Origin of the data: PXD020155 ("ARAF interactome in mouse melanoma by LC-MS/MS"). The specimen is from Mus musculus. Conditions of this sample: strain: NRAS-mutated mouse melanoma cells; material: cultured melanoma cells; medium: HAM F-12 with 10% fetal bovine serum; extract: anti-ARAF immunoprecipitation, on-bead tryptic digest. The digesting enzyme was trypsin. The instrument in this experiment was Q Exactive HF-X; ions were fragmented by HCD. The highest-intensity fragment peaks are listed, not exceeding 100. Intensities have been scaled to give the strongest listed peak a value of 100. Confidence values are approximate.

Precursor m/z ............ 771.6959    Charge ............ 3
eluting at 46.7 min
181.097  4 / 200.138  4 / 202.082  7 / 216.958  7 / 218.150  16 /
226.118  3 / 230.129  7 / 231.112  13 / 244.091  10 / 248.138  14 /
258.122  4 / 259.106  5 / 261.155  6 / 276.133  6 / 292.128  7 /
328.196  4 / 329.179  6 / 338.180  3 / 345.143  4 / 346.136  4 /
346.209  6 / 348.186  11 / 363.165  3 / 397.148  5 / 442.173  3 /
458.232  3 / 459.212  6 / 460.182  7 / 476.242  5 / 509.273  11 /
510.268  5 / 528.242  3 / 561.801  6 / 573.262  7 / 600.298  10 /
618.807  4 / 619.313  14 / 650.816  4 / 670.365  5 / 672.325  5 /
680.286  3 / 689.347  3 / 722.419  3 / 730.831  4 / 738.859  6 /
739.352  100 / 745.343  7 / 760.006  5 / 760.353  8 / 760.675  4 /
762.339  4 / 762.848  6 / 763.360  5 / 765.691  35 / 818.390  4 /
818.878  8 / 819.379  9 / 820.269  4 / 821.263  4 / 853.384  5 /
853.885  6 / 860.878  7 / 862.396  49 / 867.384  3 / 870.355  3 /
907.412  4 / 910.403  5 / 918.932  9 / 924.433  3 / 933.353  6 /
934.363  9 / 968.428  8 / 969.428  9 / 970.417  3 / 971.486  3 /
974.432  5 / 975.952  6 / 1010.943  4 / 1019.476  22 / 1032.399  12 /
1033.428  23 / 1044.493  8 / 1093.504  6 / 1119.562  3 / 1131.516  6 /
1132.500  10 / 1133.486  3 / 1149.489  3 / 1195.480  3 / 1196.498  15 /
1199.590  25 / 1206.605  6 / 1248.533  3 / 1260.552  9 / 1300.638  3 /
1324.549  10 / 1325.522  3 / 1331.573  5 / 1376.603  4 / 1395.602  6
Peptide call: QFSNISFSRDSPEENVQSNK (0.99)
Mods: none
Monoisotopic mass: 2312.0669 Da
Share of listed intensity explained: 37%
Protein's organism: Mus musculus
Residues whose order the peaks leave open: Q1-F2, S8-D10, P12-E13, N15-V16, N19-K20
Peak assignments: 261.16 -> y2, 348.19 -> y3, 476.24 -> y4, 689.35 -> y6, 818.39 -> y7, 1044.49 -> y9, 1131.52 -> y10, 745.34 -> y13²⁺, 818.88 -> y14²⁺, 862.40 -> y15²⁺, 918.93 -> y16²⁺, 975.95 -> y17²⁺, 1019.48 -> y18²⁺, 276.13 -> b2, 363.17 -> b3, 458.23 -> y4-H2O, 459.21 -> y4-NH3, 672.33 -> y6-NH3, 853.38 -> y15-H2O²⁺, 853.89 -> y15-NH3²⁺, 1010.94 -> y18-NH3²⁺, 258.12 -> b2-H2O, 259.11 -> b2-NH3, 346.14 -> b3-NH3, 460.18 -> b4-NH3, 573.26 -> b5-NH3, 860.88 -> b15-H2O²⁺, 910.40 -> b16-H2O²⁺, 974.43 -> b17-H2O²⁺, 248.14 -> a2, 765.69 -> precursor-H2O³⁺, 202.08 -> int. SN, 244.09 -> int. EN, 819.38 -> y14²⁺ M+1